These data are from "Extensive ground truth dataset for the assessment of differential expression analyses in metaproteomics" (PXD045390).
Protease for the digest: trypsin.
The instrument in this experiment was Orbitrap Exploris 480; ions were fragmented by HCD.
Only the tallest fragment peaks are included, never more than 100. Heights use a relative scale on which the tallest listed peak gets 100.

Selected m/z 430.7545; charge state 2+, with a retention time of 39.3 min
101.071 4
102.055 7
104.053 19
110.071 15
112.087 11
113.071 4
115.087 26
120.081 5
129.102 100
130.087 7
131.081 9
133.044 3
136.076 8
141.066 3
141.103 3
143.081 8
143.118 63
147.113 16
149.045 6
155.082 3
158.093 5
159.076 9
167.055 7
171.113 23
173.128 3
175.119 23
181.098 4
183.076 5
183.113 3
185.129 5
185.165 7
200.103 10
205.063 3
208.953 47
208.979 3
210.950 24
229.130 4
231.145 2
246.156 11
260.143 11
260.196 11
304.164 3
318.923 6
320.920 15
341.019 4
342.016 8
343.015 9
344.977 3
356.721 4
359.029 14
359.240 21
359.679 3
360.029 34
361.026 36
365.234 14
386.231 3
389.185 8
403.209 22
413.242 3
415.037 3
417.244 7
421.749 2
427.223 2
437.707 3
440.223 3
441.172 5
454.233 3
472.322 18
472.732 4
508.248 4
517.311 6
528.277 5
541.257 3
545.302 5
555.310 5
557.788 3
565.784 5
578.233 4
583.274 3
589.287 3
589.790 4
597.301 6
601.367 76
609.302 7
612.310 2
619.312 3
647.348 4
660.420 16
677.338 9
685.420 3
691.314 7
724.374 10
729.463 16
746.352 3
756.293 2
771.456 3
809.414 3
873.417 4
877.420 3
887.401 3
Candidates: {"MKEIIAR": "fairly confident", "MKELLAR": "doubtful"}
Leucine and isoleucine cannot be told apart here.
Chemical formula: C37H69N11O10S; Calculated monoisotopic mass: 859.4950 Da; Precursor error: -0.6 ppm; Share of listed intensity explained: 24%; Bond coverage: 6 of 6; Precursor neutral mass: 859.494 Da; Order not shown by the fragments: none
Fragment annotation, taking the likeliest candidate: [(601.37, "y5"), (175.12, "y1"), (359.24, "y3"), (104.05, "immonium M"), (472.32, "y4"), (729.46, "y6"), (365.23, "y6++"), (246.16, "y2"), (112.09, "immonium R-NH3"), (260.14, "b2"), (389.19, "b3"), (102.06, "immonium E"), (158.09, "y1-NH3"), (229.13, "y2-NH3"), (356.72, "y6-NH3++"), (421.75, "prec-H2O++")]